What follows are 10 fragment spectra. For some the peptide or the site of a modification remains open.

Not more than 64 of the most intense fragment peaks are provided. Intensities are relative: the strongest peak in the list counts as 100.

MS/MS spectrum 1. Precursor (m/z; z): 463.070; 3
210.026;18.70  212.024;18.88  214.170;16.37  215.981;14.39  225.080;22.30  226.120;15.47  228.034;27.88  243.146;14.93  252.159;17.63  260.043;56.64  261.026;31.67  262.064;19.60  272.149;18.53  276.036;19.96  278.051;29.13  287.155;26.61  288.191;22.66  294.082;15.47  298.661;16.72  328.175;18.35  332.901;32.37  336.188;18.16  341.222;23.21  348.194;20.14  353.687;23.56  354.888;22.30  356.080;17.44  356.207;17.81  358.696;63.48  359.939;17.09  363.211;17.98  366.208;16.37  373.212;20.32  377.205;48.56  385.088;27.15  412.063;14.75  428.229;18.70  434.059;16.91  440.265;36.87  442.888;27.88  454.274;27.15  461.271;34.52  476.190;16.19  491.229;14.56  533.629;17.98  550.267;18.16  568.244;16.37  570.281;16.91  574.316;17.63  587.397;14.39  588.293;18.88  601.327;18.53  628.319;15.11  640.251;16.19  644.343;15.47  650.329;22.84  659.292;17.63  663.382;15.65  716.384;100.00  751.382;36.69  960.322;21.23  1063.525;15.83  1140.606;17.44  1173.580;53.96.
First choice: no reliable match

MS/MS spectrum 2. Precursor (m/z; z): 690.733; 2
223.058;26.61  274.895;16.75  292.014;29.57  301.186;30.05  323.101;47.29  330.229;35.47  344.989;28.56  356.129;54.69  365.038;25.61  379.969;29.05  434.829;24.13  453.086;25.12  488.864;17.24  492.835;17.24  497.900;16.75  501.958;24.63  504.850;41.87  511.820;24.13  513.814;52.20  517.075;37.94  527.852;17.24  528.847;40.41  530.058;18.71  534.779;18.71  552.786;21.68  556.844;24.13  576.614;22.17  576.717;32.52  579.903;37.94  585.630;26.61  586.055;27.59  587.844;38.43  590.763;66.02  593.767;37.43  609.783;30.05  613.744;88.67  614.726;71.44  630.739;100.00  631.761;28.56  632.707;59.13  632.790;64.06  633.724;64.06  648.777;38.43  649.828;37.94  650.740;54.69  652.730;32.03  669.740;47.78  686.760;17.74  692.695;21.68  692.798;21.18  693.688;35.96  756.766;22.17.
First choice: no confident match

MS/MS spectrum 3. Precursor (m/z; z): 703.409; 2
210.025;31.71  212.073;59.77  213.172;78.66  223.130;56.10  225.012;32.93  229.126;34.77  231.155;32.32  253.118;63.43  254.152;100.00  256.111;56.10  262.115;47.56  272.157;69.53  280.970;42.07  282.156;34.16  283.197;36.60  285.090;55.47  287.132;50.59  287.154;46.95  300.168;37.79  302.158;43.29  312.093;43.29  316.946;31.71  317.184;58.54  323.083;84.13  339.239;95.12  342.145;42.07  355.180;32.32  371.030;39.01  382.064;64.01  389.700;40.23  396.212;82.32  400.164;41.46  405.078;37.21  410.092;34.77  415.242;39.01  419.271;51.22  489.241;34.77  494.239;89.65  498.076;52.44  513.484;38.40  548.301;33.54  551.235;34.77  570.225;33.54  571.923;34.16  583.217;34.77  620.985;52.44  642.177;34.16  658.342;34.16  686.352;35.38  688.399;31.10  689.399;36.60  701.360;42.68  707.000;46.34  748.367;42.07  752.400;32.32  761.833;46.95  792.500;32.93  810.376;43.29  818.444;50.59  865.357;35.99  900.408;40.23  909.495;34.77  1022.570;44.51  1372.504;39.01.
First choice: GITLLGYPLFSPK (weak)
Peak labels: b3-H2O (254.15), b3 (272.16), y6 (688.40)

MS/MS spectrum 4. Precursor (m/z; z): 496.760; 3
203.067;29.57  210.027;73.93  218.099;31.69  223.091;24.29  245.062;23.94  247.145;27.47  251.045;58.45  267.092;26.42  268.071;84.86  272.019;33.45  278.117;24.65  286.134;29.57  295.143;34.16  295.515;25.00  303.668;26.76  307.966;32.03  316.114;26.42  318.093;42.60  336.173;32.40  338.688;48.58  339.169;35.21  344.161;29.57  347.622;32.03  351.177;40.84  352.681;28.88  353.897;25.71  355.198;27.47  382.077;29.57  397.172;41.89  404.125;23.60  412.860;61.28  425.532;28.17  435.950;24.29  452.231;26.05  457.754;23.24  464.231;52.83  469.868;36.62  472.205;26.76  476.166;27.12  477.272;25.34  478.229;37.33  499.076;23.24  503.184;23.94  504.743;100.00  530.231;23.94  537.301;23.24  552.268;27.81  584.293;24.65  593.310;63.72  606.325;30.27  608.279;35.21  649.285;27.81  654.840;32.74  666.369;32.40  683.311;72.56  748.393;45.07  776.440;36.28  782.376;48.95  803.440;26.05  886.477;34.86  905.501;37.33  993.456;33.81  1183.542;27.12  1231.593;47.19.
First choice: unknown

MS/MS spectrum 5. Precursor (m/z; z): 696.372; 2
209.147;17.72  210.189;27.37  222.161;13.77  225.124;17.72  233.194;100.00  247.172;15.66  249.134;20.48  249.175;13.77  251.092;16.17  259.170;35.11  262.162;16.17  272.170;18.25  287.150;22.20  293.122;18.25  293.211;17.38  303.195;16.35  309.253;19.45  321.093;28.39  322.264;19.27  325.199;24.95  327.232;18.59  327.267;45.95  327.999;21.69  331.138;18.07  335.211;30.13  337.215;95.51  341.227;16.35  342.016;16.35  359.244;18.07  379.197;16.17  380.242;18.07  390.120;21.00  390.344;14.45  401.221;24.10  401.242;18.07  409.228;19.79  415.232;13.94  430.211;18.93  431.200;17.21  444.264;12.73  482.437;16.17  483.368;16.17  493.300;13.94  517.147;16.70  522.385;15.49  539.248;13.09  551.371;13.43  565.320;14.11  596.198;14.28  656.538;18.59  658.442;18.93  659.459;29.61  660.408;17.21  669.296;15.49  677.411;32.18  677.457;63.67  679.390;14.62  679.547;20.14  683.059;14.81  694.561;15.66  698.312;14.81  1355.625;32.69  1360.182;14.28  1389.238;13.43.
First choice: no confident match

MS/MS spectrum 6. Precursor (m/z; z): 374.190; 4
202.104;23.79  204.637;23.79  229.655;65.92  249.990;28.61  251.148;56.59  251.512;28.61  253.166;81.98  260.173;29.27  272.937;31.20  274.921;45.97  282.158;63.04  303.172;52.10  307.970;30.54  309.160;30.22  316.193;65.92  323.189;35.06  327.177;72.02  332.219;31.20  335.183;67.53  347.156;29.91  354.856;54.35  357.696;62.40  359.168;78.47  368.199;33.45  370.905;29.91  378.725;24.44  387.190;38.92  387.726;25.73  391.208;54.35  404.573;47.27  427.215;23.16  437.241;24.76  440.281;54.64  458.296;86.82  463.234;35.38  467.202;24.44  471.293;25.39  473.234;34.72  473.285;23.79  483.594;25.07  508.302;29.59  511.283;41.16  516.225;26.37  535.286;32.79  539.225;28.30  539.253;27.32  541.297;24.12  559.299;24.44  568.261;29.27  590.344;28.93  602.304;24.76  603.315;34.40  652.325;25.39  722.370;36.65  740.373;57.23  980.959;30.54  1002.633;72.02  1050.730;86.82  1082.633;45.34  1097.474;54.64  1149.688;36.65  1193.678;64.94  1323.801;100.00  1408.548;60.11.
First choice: unassigned

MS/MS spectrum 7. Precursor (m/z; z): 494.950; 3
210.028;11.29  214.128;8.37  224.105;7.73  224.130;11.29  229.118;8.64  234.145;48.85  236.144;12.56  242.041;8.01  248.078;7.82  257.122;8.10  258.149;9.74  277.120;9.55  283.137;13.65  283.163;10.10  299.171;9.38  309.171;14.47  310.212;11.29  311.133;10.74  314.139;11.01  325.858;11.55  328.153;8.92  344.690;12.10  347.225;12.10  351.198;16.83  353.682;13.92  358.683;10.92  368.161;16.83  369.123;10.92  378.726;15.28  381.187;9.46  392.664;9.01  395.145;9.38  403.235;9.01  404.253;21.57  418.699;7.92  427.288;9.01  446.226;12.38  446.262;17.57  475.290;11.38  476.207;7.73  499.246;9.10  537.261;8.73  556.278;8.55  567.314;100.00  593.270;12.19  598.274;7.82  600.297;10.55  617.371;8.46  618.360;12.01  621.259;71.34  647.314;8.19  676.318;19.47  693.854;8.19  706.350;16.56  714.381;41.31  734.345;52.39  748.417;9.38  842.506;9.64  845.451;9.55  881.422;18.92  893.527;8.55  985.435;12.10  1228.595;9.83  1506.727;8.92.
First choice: no reliable match

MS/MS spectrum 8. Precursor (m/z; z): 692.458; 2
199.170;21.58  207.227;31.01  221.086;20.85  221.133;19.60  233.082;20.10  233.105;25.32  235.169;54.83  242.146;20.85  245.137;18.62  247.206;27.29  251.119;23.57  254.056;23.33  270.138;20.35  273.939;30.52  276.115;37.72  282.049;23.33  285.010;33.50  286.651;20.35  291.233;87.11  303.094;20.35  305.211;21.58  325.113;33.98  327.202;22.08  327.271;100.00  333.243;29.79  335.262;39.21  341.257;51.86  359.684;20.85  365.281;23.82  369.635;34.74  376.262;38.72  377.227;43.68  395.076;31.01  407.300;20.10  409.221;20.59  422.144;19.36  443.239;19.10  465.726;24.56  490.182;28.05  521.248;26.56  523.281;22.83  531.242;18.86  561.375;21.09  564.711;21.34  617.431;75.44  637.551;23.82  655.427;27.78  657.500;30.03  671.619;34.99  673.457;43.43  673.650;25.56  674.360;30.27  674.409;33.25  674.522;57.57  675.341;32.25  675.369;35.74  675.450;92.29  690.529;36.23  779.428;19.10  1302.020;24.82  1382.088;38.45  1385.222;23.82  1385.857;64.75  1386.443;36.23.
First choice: none found

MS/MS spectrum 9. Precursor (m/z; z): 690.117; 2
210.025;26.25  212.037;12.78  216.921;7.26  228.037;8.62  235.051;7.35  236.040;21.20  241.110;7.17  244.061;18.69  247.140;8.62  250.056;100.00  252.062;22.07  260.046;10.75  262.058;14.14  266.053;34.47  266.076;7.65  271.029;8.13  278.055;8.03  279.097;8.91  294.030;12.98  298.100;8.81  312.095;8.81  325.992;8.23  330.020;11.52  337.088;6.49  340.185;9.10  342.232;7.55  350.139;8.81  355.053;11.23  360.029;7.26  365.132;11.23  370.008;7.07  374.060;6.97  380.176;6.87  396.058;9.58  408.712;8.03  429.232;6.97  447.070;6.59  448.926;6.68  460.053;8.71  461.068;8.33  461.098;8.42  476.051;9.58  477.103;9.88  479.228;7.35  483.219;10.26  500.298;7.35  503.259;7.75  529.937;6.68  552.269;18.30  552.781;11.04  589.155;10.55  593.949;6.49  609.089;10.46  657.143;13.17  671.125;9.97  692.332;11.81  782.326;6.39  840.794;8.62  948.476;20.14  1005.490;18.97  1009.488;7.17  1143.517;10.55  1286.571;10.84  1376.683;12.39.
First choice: none found

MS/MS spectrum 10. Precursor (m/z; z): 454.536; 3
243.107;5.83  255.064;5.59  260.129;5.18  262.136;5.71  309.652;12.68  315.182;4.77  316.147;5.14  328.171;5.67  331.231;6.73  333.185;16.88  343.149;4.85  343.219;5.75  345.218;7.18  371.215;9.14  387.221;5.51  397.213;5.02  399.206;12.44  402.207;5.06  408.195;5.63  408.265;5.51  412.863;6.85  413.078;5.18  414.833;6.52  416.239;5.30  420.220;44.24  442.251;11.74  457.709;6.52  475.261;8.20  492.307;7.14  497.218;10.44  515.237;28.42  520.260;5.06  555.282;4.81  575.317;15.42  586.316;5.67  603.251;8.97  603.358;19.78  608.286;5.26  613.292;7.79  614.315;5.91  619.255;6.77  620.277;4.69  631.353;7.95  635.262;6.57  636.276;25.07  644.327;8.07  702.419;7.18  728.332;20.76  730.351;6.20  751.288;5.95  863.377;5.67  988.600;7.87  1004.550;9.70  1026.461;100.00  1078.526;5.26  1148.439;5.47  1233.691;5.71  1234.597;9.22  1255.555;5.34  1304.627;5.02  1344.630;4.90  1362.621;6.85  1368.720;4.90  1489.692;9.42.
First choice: no confident match

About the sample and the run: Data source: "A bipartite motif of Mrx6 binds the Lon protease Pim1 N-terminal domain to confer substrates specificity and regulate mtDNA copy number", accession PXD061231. This sample is of Saccharomyces cerevisiae origin. The digesting enzyme was trypsin. Recorded on impact II. Fragment m/z values are singly charged equivalents where a charge could be assigned, and as recorded otherwise.